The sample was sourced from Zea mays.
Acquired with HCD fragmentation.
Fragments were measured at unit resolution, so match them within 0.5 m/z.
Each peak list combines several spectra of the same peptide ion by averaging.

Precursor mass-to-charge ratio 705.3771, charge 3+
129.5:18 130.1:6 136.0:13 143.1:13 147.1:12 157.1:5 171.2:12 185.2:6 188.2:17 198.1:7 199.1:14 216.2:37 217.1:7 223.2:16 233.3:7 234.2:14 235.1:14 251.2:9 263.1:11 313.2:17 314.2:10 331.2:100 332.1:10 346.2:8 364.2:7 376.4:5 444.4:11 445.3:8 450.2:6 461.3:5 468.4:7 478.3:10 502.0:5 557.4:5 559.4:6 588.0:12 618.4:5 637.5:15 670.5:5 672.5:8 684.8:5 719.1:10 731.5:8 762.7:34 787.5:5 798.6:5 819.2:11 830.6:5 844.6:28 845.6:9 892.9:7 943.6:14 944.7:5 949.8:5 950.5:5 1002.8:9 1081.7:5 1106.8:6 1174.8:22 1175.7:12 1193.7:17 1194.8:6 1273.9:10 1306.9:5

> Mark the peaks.
331.2 is y3 or b3, 216.2 is b2, 762.7 is y14(2+), 1174.8 is y11, 313.2 is b3-18 or y3-18, 188.2 is a2, 637.5 is y12(2+), 234.2 is y2, 199.1 is b2-17, 147.1 is y1, 588.0 is y11(2+), 1175.7 is y11 iso1, 444.4 is y4, 819.2 is y15(2+), 719.1 is y13(2+), 1273.9 is y12, 478.3 is b4, 1002.8 is y9, 198.1 is b2-18, 450.2 is a4, 559.4 is y10(2+), 130.1 is y1-17, 502.0 is y9(2+), 670.5 is y6, 798.6 is y7, 557.4 is y5

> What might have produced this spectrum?
- NTDFISYVGDGFKLLIPSK	99%